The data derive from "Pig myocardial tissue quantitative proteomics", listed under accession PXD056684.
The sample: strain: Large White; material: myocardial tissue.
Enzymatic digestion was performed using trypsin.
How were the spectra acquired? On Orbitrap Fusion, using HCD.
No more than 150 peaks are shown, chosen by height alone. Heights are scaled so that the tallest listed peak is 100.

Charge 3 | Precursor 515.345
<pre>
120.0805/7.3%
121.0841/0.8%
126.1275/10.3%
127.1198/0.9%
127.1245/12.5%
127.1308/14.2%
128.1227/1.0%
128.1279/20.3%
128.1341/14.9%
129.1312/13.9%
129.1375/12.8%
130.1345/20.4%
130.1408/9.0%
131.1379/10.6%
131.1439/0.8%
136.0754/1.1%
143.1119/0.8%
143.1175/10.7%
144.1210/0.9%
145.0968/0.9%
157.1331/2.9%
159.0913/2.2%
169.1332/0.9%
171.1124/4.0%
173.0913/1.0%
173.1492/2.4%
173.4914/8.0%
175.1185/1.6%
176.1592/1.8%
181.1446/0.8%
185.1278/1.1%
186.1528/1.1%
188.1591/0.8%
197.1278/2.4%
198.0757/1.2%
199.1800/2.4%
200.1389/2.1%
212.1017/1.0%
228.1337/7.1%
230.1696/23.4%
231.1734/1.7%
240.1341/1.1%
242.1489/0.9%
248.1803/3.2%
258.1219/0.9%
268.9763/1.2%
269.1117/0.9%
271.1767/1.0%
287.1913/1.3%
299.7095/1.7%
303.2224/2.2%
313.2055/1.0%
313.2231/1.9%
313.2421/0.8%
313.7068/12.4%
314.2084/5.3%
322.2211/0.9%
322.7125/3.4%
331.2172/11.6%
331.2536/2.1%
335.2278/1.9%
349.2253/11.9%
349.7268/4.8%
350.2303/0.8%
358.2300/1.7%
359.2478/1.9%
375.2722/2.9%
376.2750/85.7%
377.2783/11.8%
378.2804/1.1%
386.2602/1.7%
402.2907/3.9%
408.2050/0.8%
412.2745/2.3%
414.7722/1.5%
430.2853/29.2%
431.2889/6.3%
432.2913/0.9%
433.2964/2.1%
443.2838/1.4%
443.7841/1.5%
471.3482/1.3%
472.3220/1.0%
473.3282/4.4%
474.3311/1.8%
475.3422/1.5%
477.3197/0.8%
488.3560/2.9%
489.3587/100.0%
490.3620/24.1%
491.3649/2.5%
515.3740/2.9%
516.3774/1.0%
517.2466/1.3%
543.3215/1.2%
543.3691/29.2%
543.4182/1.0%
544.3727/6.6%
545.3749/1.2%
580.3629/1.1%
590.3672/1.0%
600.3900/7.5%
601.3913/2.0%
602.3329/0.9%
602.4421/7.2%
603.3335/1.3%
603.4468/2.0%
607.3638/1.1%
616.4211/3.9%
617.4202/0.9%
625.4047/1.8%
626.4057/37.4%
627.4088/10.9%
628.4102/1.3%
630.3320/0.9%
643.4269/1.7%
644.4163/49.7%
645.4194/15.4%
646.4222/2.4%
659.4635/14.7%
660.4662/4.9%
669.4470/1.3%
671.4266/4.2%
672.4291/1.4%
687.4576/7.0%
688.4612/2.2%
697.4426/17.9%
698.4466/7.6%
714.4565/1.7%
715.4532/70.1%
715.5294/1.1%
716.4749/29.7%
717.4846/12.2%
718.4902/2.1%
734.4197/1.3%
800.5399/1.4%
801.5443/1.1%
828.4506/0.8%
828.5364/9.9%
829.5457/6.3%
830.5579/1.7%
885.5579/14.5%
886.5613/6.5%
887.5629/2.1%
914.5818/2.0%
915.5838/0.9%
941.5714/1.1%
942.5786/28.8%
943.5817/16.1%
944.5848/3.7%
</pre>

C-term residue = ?
K (lysine).

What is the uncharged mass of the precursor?
1543.013 Da, which is the difference m/z − 1.00728 multiplied by 3.

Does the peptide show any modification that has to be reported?
Yes, the following: a TMT 6/10/11-plex tag on the N-terminus and a TMT 6/10/11-plex tag on K11.

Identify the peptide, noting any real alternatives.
{"[TMT6plex]-TVLTALGGILK[TMT6plex]": 0.99}

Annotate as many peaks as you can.
* 126.1275 = reporter ion
* 127.1198 = reporter ion
* 127.1245 = reporter ion
* 127.1308 = reporter ion
* 128.1227 = reporter ion
* 128.1279 = reporter ion
* 128.1341 = reporter ion
* 129.1312 = reporter ion
* 129.1375 = reporter ion
* 130.1345 = reporter ion
* 130.1408 = reporter ion
* 131.1379 = reporter ion
* 131.1439 = reporter ion
* 143.1175 = int LG-CO
* 144.1210 = int LG-CO 13C
* 145.0968 = int TA-CO
* 157.1331 = int AL-CO
* 171.1124 = int LG
* 173.0913 = int TA
* 185.1278 = int AL
* 228.1337 = int LGG
* 230.1696 = tag ion
* 231.1734 = tag ion 13C
* 242.1489 = int ALG
* 303.2224 = a_1
* 314.2084 = int VLT
* 331.2172 = b_1
* 359.2478 = y_1-NH3
* 376.2750 = y_1
* 377.2783 = y_1 13C
* 378.2804 = y_1 13C2
* 402.2907 = a_2
* 412.2745 = b_2-H2O
* 430.2853 = b_2
* 431.2889 = b_2 13C
* 432.2913 = b_2 13C2
* 471.3482 = y_2-H2O
* 489.3587 = y_2
* 490.3620 = y_2 13C
* 491.3649 = y_2 13C2
* 543.3691 = b_3
* 544.3727 = b_3 13C
* 545.3749 = b_3 13C2
* 602.4421 = y_3
* 603.4468 = y_3 13C
* 616.4211 = a_4
* 617.4202 = a_4 13C
* 626.4057 = b_4-H2O
* 627.4088 = b_4-H2O 13C
* 628.4102 = b_4-H2O 13C2
* 644.4163 = b_4
* 645.4194 = b_4 13C
* 646.4222 = b_4 13C2
* 659.4635 = y_4
* 660.4662 = y_4 13C
* 687.4576 = a_5
* 688.4612 = a_5 13C
* 697.4426 = b_5-H2O
* 698.4466 = b_5-H2O 13C
* 715.4532 = b_5
* 800.5399 = a_6
* 801.5443 = a_6 13C
* 828.5364 = b_6
* 829.5457 = b_6 13C
* 885.5579 = b_7
* 886.5613 = b_7 13C
* 887.5629 = b_7 13C2
* 914.5818 = a_8
* 915.5838 = a_8 13C
* 942.5786 = b_8
* 943.5817 = b_8 13C
* 944.5848 = b_8 13C2

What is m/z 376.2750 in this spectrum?
Ion y_1 is the peak at m/z 376.2750: the last residue (K), charge 1+.

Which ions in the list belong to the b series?
b1, b2, b3, b4, b5, b6, b7 and b8.